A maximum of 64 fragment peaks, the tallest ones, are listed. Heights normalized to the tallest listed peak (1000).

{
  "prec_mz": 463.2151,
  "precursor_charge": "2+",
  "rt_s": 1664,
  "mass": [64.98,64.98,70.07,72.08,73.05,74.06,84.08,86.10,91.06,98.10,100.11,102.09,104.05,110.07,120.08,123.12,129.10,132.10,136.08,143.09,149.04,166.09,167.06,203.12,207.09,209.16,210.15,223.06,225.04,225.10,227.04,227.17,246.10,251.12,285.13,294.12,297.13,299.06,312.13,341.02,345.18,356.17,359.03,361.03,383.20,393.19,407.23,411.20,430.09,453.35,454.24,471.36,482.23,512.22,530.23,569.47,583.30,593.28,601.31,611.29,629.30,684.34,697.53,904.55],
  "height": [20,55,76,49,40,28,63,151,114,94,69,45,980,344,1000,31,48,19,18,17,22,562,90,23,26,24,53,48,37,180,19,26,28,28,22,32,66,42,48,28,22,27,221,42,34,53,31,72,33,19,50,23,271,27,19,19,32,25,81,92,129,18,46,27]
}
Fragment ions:
166.09 → y1 +F
297.13 → y2 +M
225.10 → b2 +HS
312.13 → b3 +S
411.20 → b4 +V
482.23 → b5 +A
629.30 → b6 +F
207.09 → b2-H2O
294.12 → b3-H2O
393.19 → b4-H2O
611.29 → b6-H2O
383.20 → a4
454.24 → a5
601.31 → a6
345.18 → int. SSVA
72.08 → imm V
104.05 → imm M
110.07 → imm H
120.08 → imm F
Peptide matches:
  HSSVAFMF - 99%
Molecular formula: C43H60N10O11S; Calculated monoisotopic mass: 924.4164 Da; Precursor mass error: -0.8 ppm; Share of listed intensity explained: 67%; Cleavages seen: 6 of 7; Protein: Uncharacterized protein C15orf39 (C15orf39, Q6ZRI6); Precursor neutral mass: 924.416 Da

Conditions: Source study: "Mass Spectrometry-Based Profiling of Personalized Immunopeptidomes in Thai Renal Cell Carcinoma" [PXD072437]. The biological source of the sample is Homo sapiens. Experimental condition: material: kidney tumour tissue; clinical group: renal cell carcinoma; extract: HLA class I immunopeptides (W6/32 immunoprecipitation); fraction: 6. The peptides were measured without protease digestion. Analysis was carried out on Q Exactive HF.